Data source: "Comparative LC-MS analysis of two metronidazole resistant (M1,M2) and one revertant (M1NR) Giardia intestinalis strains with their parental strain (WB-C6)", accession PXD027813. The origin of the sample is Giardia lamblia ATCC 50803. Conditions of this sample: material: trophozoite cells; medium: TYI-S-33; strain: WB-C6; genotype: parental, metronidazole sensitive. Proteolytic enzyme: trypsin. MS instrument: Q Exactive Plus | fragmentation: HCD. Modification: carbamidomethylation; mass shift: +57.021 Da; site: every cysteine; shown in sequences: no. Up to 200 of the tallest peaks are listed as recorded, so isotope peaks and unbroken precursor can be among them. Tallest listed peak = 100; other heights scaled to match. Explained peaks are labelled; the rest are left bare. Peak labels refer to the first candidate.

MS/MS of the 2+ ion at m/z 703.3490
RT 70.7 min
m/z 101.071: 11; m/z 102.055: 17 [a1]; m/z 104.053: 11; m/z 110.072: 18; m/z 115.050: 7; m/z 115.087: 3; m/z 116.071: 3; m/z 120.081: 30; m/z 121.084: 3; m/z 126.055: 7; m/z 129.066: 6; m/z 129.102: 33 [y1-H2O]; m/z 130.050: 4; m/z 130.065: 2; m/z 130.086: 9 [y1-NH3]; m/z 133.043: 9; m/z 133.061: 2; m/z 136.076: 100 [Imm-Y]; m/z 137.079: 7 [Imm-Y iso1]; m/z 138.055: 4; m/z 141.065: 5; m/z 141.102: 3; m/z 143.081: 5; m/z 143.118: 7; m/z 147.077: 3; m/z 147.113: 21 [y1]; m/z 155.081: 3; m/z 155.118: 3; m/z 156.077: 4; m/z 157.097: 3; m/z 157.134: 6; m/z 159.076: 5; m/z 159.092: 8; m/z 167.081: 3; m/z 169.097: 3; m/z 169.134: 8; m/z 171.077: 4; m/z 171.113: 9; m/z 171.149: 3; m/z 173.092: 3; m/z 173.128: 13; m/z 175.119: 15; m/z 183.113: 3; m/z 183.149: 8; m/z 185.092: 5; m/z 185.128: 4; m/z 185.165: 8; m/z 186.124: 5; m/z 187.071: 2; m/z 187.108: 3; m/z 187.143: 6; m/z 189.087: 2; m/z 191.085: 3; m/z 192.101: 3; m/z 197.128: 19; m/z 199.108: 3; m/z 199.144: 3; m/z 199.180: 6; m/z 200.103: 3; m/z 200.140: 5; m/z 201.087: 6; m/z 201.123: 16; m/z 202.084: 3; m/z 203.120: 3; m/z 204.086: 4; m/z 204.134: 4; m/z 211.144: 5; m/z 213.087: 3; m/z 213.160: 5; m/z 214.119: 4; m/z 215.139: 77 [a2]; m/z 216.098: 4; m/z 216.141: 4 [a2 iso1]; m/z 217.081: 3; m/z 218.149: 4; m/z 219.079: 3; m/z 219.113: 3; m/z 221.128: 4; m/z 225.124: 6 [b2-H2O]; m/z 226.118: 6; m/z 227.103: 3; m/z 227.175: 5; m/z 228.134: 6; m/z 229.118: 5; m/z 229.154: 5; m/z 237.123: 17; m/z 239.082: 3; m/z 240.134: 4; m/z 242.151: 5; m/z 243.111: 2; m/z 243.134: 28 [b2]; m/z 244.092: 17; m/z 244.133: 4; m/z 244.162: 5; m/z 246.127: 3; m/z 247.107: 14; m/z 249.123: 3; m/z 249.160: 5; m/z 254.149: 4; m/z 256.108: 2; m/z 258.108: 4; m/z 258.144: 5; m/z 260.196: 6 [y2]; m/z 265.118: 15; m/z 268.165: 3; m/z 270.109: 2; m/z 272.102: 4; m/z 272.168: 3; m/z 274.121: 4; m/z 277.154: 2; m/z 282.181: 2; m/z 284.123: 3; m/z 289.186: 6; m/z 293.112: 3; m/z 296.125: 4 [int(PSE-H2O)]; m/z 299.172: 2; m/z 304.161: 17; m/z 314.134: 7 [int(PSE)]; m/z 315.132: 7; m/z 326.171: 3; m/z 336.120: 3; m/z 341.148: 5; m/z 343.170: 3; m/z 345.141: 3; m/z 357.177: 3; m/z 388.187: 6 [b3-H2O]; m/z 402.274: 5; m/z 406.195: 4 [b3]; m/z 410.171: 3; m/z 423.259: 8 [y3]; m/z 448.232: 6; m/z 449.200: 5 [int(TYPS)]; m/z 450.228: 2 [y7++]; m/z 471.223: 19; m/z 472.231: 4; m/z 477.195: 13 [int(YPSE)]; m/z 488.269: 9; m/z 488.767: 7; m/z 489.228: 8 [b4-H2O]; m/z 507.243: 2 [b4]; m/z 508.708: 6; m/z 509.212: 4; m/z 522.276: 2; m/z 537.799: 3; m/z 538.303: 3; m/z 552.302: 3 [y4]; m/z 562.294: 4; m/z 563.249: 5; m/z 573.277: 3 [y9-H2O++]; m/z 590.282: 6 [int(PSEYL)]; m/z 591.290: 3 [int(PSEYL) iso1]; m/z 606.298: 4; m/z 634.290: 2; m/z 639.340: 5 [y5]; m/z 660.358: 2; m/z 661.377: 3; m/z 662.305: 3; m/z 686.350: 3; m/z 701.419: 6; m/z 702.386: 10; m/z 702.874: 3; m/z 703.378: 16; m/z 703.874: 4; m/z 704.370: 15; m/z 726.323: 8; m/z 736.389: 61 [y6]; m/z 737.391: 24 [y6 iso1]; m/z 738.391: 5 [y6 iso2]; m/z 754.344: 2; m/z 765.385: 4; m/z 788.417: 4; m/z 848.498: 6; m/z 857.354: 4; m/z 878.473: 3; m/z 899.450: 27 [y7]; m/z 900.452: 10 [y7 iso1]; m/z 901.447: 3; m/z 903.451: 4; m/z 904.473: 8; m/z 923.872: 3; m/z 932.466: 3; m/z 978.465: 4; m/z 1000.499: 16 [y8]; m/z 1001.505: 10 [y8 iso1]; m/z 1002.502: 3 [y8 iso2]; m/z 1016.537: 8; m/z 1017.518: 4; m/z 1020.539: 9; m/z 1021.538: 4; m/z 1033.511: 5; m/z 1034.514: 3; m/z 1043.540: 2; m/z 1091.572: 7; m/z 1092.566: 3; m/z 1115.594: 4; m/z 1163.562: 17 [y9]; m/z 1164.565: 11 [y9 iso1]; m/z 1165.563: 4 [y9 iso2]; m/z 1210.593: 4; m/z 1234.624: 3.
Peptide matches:
  EIYTYPSEYLK, probability 99%
Modified residues: none
Chemical formula: C67H96N12O21
Mass error: +1.5 ppm
Share of listed intensity explained: 40%
Cleavages seen: 9 of 10
Protein: Serine/threonine-protein kinase PLK (plk, A8BPK8)
Position in protein: 609-619
Protein's organism: Giardia intestinalis
Precursor neutral mass: 1404.683 Da